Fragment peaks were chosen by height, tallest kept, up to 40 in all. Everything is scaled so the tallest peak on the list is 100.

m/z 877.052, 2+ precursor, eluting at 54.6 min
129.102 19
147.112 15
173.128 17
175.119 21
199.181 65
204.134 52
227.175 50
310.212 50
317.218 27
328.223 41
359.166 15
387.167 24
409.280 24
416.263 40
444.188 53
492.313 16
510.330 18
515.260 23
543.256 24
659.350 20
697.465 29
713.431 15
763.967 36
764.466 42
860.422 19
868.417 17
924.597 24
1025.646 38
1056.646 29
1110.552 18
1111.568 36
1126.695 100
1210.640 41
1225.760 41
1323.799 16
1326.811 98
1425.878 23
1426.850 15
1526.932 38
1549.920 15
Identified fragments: 129.10 [y1-H2O], 147.11 [y1], 199.18 [a2], 204.13 [y2], 227.18 [b2], 310.21 [b3-H2O], 317.22 [y3], 328.22 [b3], 409.28 [b4-H2O], 510.33 [b5-H2O], 697.47 [y7], 763.97 [y15^2], 764.47 [y15^2 M+1], 924.60 [y9], 1025.65 [y10], 1056.65 [b10], 1126.70 [y11], 1225.76 [y12], 1323.80 [b13], 1326.81 [y13], 1425.88 [y14], 1526.93 [y15]
Proposed sequence: LITVTVTTARPGIIIGK
Confidence in the match: very high
Also possible: none
Modified residues: none
Chemical formula: C80H145N21O22
Theoretical neutral mass: 1752.0873 Da
Bonds covered: 12 of 16
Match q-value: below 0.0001
Neutral mass: 1752.089 Da
Order taken from the database: A9-R10, P11-I13

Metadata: Sample from Maribacter sp. MAR_2009_72. Sample conditions: strain: MAR_2009_72 (DSM 29384); material: cells; medium: HaHa_100V with 0.3 g/L casamino acids; treatment: galactose; dose: 2 g/L; time: harvest at OD600 0.25. The digestion used trypsin. Instrument: Q Exactive HF; fragmentation: HCD.